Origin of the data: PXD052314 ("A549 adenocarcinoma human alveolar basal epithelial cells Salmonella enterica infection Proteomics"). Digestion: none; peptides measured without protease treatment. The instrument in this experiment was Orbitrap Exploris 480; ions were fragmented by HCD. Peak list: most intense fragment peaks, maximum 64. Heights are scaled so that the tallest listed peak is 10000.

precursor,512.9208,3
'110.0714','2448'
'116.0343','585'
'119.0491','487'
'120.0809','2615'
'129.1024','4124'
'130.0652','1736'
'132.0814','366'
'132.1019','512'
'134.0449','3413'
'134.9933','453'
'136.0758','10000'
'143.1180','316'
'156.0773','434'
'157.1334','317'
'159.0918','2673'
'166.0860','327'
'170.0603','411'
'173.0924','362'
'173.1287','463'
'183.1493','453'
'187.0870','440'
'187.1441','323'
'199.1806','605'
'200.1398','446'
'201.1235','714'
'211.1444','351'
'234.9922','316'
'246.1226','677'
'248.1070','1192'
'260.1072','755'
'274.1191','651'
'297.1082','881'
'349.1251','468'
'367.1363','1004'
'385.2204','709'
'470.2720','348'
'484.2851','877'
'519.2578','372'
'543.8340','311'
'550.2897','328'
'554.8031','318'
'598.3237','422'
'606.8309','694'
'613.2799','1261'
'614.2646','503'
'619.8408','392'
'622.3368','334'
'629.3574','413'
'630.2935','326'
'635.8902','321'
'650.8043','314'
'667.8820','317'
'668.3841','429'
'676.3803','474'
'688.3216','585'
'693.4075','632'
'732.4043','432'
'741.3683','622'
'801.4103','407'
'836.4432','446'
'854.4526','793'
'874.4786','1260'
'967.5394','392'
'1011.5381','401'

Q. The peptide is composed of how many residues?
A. 12 residues long.

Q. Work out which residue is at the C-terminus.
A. Aspartate (D).

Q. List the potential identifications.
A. NDHFVKLISWYD
Assignment confidence: 99%

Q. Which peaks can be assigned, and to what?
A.
mz,ion
136.0758,imm Y
134.0449,y1
159.0918,imm W
120.0809,imm F
110.0714,imm H
367.1363,b3
297.1082,y2
854.4526,b7
201.1235,int. IS
246.1226,int. SW-CO
274.1191,int. SW
741.3683,b6
116.0343,y1-H2O
349.1251,b3-H2O
173.1287,int. IS-CO
836.4432,b7-H2O
967.5394,b8

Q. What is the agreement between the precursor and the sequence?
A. theoretical_mz=512.9209; error=-0.2 ppm.